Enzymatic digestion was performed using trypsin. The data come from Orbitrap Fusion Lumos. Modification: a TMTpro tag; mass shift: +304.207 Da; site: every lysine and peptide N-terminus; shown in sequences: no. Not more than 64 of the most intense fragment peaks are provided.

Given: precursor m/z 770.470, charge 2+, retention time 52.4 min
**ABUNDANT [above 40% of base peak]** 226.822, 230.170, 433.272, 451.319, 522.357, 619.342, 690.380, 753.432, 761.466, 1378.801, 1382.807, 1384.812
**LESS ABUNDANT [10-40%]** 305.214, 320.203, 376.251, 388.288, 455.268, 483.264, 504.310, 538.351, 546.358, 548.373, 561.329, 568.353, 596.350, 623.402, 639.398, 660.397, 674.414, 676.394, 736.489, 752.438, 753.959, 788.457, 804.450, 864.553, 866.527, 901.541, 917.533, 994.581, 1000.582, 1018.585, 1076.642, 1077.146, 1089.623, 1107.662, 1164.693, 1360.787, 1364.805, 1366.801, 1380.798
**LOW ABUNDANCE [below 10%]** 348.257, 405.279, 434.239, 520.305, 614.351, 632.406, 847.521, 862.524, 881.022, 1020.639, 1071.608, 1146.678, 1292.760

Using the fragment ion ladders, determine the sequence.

A neutral mass of 1538.925 Da follows from the precursor at m/z 770.470 with charge 2+.

y ladder from the C-terminus, baseline water + proton = 19.018:
y1 451.319: +432.301 = K(+304.21)
y2 538.351: +87.032 = S
y3 639.398: +101.047 = T
y5 866.527: +227.129 = tentatively A + R, or L/I + N, or Q + V, order unknown
y6 994.581: +128.054 = Q
y7 1107.662: +113.081 = L/I
Gap from the last y ion to MH+: 432.27 = Q with the terminal +304.21

Starting from a proton (1.007), the b series reads from the N-terminus:
b1 433.272: +432.265 = Q with the terminal +304.21
b2 546.358: +113.086 = L/I
b3 674.414: +128.056 = Q
b4 788.457: +114.043 = N
b5 901.541: +113.084 = L/I
b7 1089.623: +188.082 = tentatively S + T, order unknown
Subtract the last b ion from the whole peptide (MH+, less water): 432.30 = K(+304.21)

Peptide match QIQNITSK; calc. mass 1538.928 Da. These steps cannot tell L from I.

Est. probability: 99%
Fragment assignments: y1 451.32; y2 538.35; y3 639.40; y5 866.53; y6 994.58; y7 1107.66; b1 433.27; b2 546.36; b3 674.41; b4 788.46; b5 901.54; b7 1089.62; b7-H2O 1071.61; a1 405.28; parent-H2O(2+) 761.47; intact tag 305.21